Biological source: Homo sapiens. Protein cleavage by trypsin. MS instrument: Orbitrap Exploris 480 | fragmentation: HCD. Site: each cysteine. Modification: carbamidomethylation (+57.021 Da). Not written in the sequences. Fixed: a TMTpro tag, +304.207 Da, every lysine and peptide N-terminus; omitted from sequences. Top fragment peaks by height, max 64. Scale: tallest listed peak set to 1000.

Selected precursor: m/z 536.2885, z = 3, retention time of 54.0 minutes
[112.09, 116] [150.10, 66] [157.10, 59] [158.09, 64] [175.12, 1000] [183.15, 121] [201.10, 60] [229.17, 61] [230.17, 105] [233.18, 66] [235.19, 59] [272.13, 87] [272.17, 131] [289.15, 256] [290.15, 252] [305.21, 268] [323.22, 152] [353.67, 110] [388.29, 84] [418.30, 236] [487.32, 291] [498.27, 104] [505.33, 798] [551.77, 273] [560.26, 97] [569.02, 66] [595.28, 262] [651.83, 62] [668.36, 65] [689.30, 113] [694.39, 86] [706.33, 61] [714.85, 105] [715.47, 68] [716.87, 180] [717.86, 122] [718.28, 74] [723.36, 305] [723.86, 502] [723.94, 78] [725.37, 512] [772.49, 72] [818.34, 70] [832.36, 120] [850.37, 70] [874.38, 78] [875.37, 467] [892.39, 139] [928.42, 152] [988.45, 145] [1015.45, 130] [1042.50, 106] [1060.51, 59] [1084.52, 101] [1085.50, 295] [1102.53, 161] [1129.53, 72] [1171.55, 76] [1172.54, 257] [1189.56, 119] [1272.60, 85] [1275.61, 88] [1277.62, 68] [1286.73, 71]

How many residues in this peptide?
Its length is 11 residues.

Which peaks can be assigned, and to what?
  175.12 y1 +R
  290.15 y2 +D
  289.15 y4++ +MR
  706.33 y5 +E
  353.67 y5++
  892.39 y7 +GE
  1102.53 y9 +PL
  551.77 y9++
  1189.56 y10 +S
  595.28 y10++
  418.30 b1 +L
  505.33 b2 +S
  715.47 b4 +PL
  772.49 b5 +G
  716.87 b10++
  158.09 y1-NH3
  272.13 y2-H2O
  560.26 y4-NH3
  689.30 y5-NH3
  818.34 y6-NH3
  874.38 y7-H2O
  875.37 y7-NH3
  988.45 y8-NH3
  1084.52 y9-H2O
  1085.50 y9-NH3
  1171.55 y10-H2O
  1172.54 y10-NH3
  487.32 b2-H2O
  112.09 imm R-NH3
  305.21 whole tag

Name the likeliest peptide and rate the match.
{"LSPLGEEMRDR": "confident"}

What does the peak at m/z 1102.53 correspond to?
It is y9 at m/z 1102.53: the last 9 residues (PLGEEMRDR), charge 1+.

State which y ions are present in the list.
y1, y2, y4, y5, y7, y9 and y10.